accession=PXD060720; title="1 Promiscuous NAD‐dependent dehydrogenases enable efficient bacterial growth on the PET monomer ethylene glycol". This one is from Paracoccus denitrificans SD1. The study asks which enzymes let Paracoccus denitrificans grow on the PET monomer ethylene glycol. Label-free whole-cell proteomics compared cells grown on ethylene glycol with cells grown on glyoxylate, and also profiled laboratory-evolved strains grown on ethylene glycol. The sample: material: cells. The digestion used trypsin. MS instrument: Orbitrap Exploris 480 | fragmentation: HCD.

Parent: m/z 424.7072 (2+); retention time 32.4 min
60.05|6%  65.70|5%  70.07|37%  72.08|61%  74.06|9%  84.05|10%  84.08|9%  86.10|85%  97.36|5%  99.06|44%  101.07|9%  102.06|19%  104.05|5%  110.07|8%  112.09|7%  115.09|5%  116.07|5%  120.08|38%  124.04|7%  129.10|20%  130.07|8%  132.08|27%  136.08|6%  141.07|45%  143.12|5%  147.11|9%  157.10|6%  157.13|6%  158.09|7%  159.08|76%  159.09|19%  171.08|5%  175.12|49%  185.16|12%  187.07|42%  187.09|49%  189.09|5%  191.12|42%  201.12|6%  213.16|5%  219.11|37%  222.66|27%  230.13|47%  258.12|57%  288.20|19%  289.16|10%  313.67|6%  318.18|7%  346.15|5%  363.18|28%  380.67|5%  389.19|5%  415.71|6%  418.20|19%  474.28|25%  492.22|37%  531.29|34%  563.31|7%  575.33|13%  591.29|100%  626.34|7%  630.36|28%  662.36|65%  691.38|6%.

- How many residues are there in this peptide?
  7 amino acid residues.

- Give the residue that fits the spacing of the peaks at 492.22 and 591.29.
  For a gap of 99.07, the match is valine (V), with residue mass 99.07.

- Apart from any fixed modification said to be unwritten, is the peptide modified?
  No modification to report.

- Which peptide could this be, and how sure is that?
  AWVEGMR
Confidence: 0.99

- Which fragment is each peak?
  72.08 [imm. V]; 84.05 [imm. E-H2O]; 102.06 [imm. E]; 104.05 [imm. M]; 112.09 [imm. R-NH3]; 158.09 [y1-NH3]; 159.09 [imm. W]; 175.12 [y1]; 230.13 [a2]; 258.12 [b2]; 346.15 [y3-NH3]; 363.18 [y3]; 380.67 [y6-NH3(2+)]; 389.19 [y6(2+)]; 492.22 [y4]; 591.29 [y5]

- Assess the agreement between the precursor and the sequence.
  That is an error of -1.4 ppm, since the calculated m/z is 424.7078.